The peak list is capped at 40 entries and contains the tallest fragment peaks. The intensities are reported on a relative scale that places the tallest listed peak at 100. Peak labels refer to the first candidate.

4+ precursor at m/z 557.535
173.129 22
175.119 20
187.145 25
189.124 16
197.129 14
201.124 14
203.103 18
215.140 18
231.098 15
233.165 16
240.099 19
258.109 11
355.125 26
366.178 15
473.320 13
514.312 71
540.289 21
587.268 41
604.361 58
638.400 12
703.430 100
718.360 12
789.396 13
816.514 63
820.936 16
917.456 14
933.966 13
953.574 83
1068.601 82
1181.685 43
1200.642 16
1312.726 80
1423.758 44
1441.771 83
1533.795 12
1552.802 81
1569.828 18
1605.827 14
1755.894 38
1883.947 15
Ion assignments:
  175.119 y1
  473.320 y3
  604.361 y4
  703.430 y5
  816.514 y6
  953.574 y7
  1068.601 y8
  1181.685 y9
  1312.726 y10
  1441.771 y11
  1569.828 y12
  820.936 y13²⁺
  1755.894 y14
  1883.947 y15
  215.140 b2
  587.268 b5
  1423.758 y11-H2O
  1552.802 y12-NH3
  933.966 y15-NH3²⁺
  197.129 b2-H2O
  187.145 a2
  203.103 internal TE-CO
  231.098 internal TE
  240.099 internal EQ-H2O
  258.109 internal EQ
  366.178 internal IDH
Putative peptide: ITEQDAQEMIDHLVMK(+57.02)LR, leaning
Precursor neutral mass: 2226.111 Da

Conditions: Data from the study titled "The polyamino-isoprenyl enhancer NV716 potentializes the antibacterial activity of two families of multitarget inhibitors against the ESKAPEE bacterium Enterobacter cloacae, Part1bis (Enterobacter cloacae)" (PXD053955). Organism(s): Enterobacter cloacae. The sample: strain: ATCC 23355; material: cell lysate; extract: streptavidin enrichment of click-labelled proteins. Digestion of the proteins employed trypsin. Recorded on Q Exactive Plus. These are deconvoluted peaks, so an ion of higher charge, the precursor included, can appear at its 1+ m/z.